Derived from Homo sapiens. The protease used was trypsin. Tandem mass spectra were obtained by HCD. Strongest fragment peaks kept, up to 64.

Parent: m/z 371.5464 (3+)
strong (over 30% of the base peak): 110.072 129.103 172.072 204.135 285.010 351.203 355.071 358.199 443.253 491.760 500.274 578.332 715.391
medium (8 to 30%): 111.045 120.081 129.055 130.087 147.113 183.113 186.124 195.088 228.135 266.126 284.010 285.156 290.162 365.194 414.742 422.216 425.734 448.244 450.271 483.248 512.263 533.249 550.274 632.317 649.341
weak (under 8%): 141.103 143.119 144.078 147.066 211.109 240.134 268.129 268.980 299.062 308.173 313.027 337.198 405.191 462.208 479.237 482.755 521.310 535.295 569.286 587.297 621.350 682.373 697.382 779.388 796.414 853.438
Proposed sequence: INGIHGAVFGK, 99%
Chemical formula: C51H81N15O13
Explained intensity: 64%
Backbone bonds with an ion: 10 of 10
Protein match: Protein mono-ADP-ribosyltransferase PARP11 (PARP11, Q9NR21)
Protein's organism: Homo sapiens
Observed mass: 1111.617 Da
Peak identities: immonium H = 110.072, immonium F = 120.081, y(1)-H2O = 129.103, y(1)-NH3 = 130.087, internal NG-CO = 144.078, y(1) = 147.113, internal NG = 172.072, y(2)-H2O = 186.124, internal HG = 195.088, y(2) = 204.135, b(2)-NH3 = 211.109, b(2) = 228.135, internal HGA = 266.126, b(3)-NH3 = 268.129, b(3) = 285.156, internal GIH = 308.173, y(3) = 351.203, y(7)++ = 358.199, internal GIHG = 365.194, y(8)++ = 414.742, internal NGIH = 422.216, y(9)++ = 443.253, y(4) = 450.271, y(10)-NH3++ = 491.760, y(10)++ = 500.274, y(5) = 521.310, b(5) = 535.295, y(6) = 578.332, y(7) = 715.391